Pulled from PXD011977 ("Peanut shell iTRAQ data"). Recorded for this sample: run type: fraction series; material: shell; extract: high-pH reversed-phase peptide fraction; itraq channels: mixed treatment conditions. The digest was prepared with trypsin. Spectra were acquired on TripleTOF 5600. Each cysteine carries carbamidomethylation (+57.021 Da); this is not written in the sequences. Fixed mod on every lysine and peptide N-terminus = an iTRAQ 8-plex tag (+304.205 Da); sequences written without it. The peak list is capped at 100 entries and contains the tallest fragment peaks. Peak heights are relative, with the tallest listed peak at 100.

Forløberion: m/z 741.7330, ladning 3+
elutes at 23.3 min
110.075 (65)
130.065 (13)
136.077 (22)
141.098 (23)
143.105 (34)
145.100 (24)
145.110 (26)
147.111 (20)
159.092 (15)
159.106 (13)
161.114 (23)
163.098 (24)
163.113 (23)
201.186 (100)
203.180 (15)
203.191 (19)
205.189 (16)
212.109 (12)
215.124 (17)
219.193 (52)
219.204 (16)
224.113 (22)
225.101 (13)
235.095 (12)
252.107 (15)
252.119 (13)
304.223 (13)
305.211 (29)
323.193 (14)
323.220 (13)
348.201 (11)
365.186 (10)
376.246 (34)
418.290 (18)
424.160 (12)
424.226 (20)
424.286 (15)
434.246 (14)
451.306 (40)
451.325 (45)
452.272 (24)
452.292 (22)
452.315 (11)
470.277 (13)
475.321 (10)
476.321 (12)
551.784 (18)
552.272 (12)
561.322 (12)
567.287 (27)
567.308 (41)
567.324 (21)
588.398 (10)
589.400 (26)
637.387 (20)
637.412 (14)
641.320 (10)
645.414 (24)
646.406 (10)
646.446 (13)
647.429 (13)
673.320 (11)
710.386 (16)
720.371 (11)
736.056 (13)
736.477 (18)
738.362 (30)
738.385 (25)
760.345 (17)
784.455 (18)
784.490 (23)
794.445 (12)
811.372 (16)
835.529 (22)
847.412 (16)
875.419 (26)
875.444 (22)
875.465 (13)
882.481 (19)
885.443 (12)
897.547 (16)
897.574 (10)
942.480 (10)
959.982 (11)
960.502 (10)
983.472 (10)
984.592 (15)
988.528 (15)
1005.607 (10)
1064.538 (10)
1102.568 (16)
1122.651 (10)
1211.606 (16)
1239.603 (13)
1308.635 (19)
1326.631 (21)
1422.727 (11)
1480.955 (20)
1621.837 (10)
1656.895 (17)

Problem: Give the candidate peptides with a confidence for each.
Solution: FN(deam)GGGHINHSIFWK, 98%

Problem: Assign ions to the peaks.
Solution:
y1	451.325
y2	637.387
y3	784.455
y4	897.547
y5	984.592
y6^2+	561.322
y12	1656.895
b2	567.308
b5	738.362
b6	875.444
b7	988.528
b8	1102.568
b8^2+	551.784
b9	1239.603
b10	1326.631
b11^2+	720.371
b10-H2O	1308.635
b11-NH3	1422.727
a1	424.286
p-NH3^3+	736.056
internal GGH	252.107
imm. W	159.092
intact tag	305.211

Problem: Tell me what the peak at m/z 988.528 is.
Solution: Peak m/z 988.528 -> b7: the first 7 residues (FNGGGHI), charge 1+.

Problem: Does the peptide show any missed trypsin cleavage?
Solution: None present.

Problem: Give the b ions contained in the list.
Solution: b2, b5, b6, b7, b8, b9, b10 and b11.